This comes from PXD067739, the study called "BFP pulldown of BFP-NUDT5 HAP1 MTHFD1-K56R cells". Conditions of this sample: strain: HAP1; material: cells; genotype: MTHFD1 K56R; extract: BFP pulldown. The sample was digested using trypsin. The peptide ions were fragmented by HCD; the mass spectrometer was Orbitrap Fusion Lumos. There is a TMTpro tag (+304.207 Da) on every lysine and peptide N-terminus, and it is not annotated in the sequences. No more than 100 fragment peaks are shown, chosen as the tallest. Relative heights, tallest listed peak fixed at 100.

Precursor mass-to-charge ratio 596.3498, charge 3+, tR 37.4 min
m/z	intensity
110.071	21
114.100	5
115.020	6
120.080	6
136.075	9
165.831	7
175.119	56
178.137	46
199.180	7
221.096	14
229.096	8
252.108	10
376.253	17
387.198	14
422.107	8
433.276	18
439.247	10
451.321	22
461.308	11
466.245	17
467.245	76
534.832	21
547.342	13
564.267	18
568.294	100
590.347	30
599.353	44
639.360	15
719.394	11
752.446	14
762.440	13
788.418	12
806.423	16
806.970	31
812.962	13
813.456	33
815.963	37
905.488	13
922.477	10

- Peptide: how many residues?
  A total of 13 residues.

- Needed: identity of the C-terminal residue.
  R, arginine.

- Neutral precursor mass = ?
  The value is 1786.028 Da, the product of (m/z − 1.00728) and 3.

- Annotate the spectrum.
  y1 = 175.12 | b1 = 376.25 | y3 = 387.20 | y9^2+ = 534.83 | b3 = 590.35 | y10^2+ = 599.35 | y5-NH3 = 639.36 | b4 = 719.39 | y6-NH3 = 752.45 | b5-H2O = 788.42 | b5 = 806.42 | b12^2+ = 806.97 | b6 = 905.49

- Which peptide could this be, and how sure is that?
  AVDESVLLLRPDR (confidence 0.99)

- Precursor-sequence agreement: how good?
  The theoretical m/z is 596.3497, which gives an error of +0.1 ppm.

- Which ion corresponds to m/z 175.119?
  The ion observed at m/z 175.119 is y1. It represents the last residue (R), charge 1+.